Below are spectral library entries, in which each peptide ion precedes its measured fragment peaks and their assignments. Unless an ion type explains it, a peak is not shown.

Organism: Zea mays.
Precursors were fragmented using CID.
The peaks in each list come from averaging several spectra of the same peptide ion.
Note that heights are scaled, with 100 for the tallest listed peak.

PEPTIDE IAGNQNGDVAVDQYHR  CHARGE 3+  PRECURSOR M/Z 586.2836
{718.315, 100} "y5"
{888.423, 67} "y7"
{817.380, 65} "y6"
{822.369, 53} "y15++"
{637.294, 30} "y11++"
{475.238, 28} "y3"
{770.328, 24} "b8"
{701.311, 23} "y12++"
{786.853, 22} "y14++"
{813.850, 22} "y15-NH3++"
{603.291, 20} "y4"
{1159.534, 14} "y10"
{871.388, 11} "y7-NH3"
{753.304, 11} "b8-NH3"
{415.153, 10} "int QNGD"
{356.186, 10} "b4"
{800.349, 3} "y6-NH3"
Estimated confidence: almost certain, 99%

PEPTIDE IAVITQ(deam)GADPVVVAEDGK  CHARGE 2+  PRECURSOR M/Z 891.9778
{913.487, 100} "y9"
{1156.569, 95} "y12"
{519.233, 87} "y5"
{284.190, 73} "b3"
{1028.513, 70} "y10"
{618.300, 69} "y6"
{1386.662, 58} "y14"
{870.446, 54} "b9"
{627.363, 54} "b6"
{397.274, 46} "b4"
{498.321, 45} "b5"
{609.352, 42} "b6-H2O"
{755.423, 40} "b8"
{1099.548, 39} "y11"
{750.373, 38} "y15++"
{684.387, 35} "b7"
{1285.612, 35} "y13"
{717.370, 31} "y7"
{799.912, 30} "y16++"
{369.282, 28} "a4"
{882.958, 28} "precursor-H2O++"
{480.311, 23} "b5-H2O"
{448.195, 22} "y4"
Estimated confidence: almost certain, 99%

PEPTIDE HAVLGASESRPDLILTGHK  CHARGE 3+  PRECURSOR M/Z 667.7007
{896.986, 100} "y17++"
{932.505, 72} "y18++"
{847.453, 70} "y16++"
{661.688, 59} "precursor-H2O+++"
{790.911, 53} "y15++"
{308.166, 27} "b3"
{619.341, 24} "y11++ isotope"
{618.846, 23} "y11++"
{421.248, 22} "b4"
{209.099, 21} "b2"
{859.453, 18} "b17++"
{781.481, 14} "y7"
{610.797, 13} "b12++"
{290.156, 13} "b3-H2O"
{442.233, 13} "y4"
{726.879, 13} "y13++"
{765.379, 12} "b8"
{887.981, 12} "y17-H2O++"
{838.450, 12} "y16-H2O++"
{723.879, 12} "b14++"
{555.316, 11} "y5"
{781.909, 9} "y15-H2O++"
{780.421, 9} "b15++"
{923.997, 9} "y18-NH3++"
{850.450, 9} "b17-H2O++"
{993.559, 9} "y9"
{284.167, 8} "y2"
{549.307, 7} "b6"
{747.368, 6} "b8-H2O"
Estimated confidence: almost certain, 99%

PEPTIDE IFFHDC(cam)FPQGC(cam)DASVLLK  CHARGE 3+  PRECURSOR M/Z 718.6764
{967.400, 100} "b7"
{594.300, 87} "y11++"
{962.485, 81} "y9"
{745.435, 38} "y7"
{820.333, 36} "b6"
{905.465, 26} "y8"
{585.787, 24} "y11-NH3++"
{630.410, 19} "y6"
{939.406, 18} "a7"
{1090.542, 17} "y10"
{596.758, 17} "b9++"
{1187.592, 13} "y11"
{1073.518, 12} "y10-NH3"
{559.374, 10} "y5"
{660.304, 10} "b5"
{625.266, 9} "b10++"
{947.423, 9} "y16++"
{712.993, 9} "precursor-NH3+++"
{1020.958, 9} "y17++"
{532.728, 8} "b8++"
{226.114, 8} "int PQ"
{373.274, 7} "y3"
{1192.512, 7} "b9"
{472.341, 7} "y4"
{481.744, 7} "y9++"
{667.831, 6} "y12++"
Estimated confidence: almost certain, 99%

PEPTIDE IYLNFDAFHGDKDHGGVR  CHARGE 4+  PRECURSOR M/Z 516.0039
{836.372, 100} "y15++"
{779.351, 83} "y14++"
{940.446, 68} "y9"
{249.155, 63} "a2"
{539.254, 61} "y10++"
{705.817, 59} "y13++"
{525.284, 53} "y5"
{648.302, 39} "y12++"
{827.860, 32} "y15-NH3++"
{470.723, 29} "y9++"
{558.255, 28} "y15+++ isotope"
{768.400, 26} "y7"
{650.302, 23} "y17+++ isotope"
{612.786, 21} "y11++"
{557.912, 21} "y15+++"
{277.150, 17} "b2"
{697.316, 15} "y13-NH3++"
{388.220, 15} "y4"
{649.959, 14} "y17+++"
{519.899, 14} "y14+++"
{770.849, 14} "y14-NH3++"
{359.842, 13} "y10+++"
{640.307, 13} "y6"
{866.403, 12} "y8-NH3"
{234.121, 12} "int NF-CO"
{262.117, 11} "int NF"
{769.393, 10} "y7 isotope"
{883.426, 9} "y8"
Estimated confidence: almost certain, 99%

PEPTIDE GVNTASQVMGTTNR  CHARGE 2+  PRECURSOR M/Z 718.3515
{679.309, 100} "y6"
{993.464, 75} "y9"
{548.267, 72} "y5"
{778.380, 42} "y7"
{709.343, 32} "precursor-H2O++"
{906.438, 31} "y8"
{1064.512, 31} "y10"
{425.213, 28} "b5-H2O"
{757.373, 23} "b8"
{631.785, 23} "y12-NH3++"
{354.172, 20} "b4-H2O"
{390.211, 18} "y3"
{871.395, 13} "b9-NH3"
{658.305, 12} "b7"
{1147.542, 10} "b12"
{976.445, 9} "y9-NH3"
{889.426, 9} "y8-NH3"
{1046.487, 7} "b11"
{1279.594, 6} "y12"
Estimated confidence: almost certain, 99%